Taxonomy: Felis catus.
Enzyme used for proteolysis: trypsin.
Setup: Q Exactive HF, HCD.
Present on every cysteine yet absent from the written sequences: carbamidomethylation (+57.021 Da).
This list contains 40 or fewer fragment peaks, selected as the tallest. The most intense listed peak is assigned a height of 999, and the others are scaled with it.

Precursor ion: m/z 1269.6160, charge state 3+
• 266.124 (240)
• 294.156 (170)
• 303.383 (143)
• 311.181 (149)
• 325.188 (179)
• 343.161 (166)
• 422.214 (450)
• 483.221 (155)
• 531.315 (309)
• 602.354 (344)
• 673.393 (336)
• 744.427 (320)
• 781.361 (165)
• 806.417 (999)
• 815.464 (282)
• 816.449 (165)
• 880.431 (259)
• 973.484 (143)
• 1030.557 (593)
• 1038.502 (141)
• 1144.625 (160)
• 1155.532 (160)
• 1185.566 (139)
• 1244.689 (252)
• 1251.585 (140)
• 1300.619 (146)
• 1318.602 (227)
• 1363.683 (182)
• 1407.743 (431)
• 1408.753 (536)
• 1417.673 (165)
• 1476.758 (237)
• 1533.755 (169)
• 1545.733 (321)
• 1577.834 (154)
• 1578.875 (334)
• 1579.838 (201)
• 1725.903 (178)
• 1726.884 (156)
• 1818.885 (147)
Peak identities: {"806.42": "y7", "1155.53": "y10 +SFD", "1318.60": "y11 +Y", "1417.67": "y12 +V", "1545.73": "y14 +GA", "973.48": "b7", "1363.68": "b10 +YNI", "1476.76": "b11 +I", "1300.62": "y11-18", "343.16": "int. GGLD"}
Potential peptides:
* RFFPYYVYNIIGGLDEEGKGAVYSFDPVGSYQR	strong
Modified residues: none; Molecular formula: C179H252N42O51; Calculated monoisotopic mass: 3805.8417 Da; Cleavages seen: 8 of 32; Source protein: Proteasome subunit beta (PSMB1, A0ABI7YW95); Protein positions: 128-160; Protein's organism: Felis catus; Measured neutral mass: 3805.826 Da